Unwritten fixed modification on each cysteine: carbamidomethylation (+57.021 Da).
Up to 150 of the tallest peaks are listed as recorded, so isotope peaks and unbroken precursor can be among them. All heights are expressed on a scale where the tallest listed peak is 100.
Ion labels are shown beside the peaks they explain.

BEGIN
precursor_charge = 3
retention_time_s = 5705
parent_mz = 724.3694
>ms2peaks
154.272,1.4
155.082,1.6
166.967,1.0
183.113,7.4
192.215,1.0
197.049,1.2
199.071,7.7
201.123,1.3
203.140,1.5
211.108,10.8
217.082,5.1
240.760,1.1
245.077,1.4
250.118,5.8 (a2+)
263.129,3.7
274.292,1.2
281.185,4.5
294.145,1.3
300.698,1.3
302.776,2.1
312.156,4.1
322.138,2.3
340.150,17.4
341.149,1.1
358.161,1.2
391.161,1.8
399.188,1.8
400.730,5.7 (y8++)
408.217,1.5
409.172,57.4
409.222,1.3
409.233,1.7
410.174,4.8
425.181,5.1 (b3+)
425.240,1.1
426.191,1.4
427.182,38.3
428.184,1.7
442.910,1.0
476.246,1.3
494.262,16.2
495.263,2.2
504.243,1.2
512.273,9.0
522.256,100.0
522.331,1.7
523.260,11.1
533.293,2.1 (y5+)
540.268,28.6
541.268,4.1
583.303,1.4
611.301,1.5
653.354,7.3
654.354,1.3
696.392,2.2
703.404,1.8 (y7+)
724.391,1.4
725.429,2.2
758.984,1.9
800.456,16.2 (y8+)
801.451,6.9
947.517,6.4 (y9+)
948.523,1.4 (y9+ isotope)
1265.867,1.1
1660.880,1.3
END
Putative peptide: NYFIDEIESIFPGLSLADK
Confidence: highly likely, 90%
Runners-up: nothing close
Modified residues: none | Calculated monoisotopic mass: 2170.0834 Da | Precursor mass error: +1.4 ppm | Explained intensity: 10% | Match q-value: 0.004 | Source protein: MICOS complex subunit Mic60 (Mitofilin, P91928) | Protein positions: 361-379

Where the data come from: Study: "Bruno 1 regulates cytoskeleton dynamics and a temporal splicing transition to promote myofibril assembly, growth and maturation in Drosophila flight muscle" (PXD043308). The sample material stems from Drosophila melanogaster. Recorded for this sample: material: flight muscle. Digestion was done with trypsin. MS2 spectra: HCD, acquired on Q Exactive HF.